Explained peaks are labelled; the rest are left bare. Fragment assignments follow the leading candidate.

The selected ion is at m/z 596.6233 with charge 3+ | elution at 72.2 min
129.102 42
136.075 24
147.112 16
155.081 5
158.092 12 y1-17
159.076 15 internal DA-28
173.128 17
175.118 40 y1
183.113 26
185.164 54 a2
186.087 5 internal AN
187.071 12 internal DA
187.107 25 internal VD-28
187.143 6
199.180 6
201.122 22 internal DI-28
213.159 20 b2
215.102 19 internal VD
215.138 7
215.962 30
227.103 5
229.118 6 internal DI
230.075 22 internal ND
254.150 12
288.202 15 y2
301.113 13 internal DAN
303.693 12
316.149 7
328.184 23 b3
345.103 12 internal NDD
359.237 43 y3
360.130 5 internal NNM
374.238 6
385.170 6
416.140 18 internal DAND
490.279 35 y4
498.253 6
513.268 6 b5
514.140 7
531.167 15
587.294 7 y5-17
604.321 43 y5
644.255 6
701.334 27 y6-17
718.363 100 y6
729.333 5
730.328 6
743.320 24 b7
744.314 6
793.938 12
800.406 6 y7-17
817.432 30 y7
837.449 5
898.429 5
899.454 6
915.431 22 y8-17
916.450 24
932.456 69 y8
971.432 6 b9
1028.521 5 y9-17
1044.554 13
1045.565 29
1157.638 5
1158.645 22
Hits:
* LVDANDDIDVNNMALR (0.99)
Calculated monoisotopic mass: 1786.8520 Da | Intensity explained: 66% | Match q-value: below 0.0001 | Taxon: Streptococcus mutans | Residues whose order the peaks leave open: L1-V2, A4-N5

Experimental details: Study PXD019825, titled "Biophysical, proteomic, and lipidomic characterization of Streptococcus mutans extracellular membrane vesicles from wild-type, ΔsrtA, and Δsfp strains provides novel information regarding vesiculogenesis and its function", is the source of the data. Organism of origin: Streptococcus mutans serotype C. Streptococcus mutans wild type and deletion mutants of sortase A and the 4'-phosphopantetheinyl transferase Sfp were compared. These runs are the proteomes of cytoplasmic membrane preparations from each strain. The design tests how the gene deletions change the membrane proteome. Bligh and Dyer protein extraction, trypsin/Lys-C digestion, nanoLC on C18 with a 260 min gradient, Q Exactive HF Orbitrap, label-free, data-dependent acquisition. Experimental condition: material: cytoplasmic membrane; medium: Terleckyj defined medium; genotype: srtA deletion. The protease here was trypsin. Spectra from Q Exactive HF.